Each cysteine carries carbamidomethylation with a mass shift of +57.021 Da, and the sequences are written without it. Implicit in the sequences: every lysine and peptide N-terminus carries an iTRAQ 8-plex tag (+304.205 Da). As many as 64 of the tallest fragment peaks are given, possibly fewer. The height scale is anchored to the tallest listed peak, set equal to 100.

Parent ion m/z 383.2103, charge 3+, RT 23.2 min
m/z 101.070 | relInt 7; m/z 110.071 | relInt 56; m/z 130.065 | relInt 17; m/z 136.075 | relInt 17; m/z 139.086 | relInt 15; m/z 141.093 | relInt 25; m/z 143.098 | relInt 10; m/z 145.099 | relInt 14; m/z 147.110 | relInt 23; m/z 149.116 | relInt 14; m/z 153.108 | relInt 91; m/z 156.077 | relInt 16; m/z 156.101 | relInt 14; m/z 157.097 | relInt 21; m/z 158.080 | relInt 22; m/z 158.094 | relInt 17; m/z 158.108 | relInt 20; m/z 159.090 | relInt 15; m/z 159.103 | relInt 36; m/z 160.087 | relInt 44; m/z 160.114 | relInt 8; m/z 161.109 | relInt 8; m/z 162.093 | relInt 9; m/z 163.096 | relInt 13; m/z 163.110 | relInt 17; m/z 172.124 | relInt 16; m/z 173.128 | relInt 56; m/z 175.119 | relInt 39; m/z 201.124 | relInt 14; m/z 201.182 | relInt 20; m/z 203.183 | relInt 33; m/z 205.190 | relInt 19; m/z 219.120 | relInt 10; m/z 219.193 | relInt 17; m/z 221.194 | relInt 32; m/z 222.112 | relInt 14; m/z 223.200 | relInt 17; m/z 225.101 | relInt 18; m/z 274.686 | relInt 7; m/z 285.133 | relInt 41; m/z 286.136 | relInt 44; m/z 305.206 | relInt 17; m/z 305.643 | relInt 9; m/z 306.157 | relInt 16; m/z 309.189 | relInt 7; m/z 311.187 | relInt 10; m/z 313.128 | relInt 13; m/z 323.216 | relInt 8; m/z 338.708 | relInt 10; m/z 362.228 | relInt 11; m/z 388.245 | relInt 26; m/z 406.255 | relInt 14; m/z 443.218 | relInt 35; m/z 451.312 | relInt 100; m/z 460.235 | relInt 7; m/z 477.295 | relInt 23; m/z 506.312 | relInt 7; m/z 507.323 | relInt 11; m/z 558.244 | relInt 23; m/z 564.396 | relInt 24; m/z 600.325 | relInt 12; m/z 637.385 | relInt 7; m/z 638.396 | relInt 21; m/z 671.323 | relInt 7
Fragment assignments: 110.07 imm. H, 158.09 y1-NH3, 175.12 y1, 222.11 y3++, 306.16 y2, 406.26 b1, 443.22 y3, 477.30 b2, 558.24 y4, 671.32 y5
Rank 1: TALDHMR (confidence 0.99)
Molecular formula: C41[13C]7H82N15[15N]O14S | Precursor error: -2.7 ppm | Intensity explained: 18% | Bonds covered: 6 of 6 | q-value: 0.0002 | From protein: Cysteine--tRNA ligase, cytoplasmic (C7M84_014394, A0A3R7QHD6) | Organism: Penaeus vannamei | Order not fixed by the main ion series: none

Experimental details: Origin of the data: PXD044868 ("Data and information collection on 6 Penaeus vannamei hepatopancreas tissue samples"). The sample originates from Penaeus vannamei. Experimental condition: material: hepatopancreas; treatment: white spot syndrome virus infection; time: 12 h post infection. For digestion, trypsin was used. Instrument = Q Exactive HF.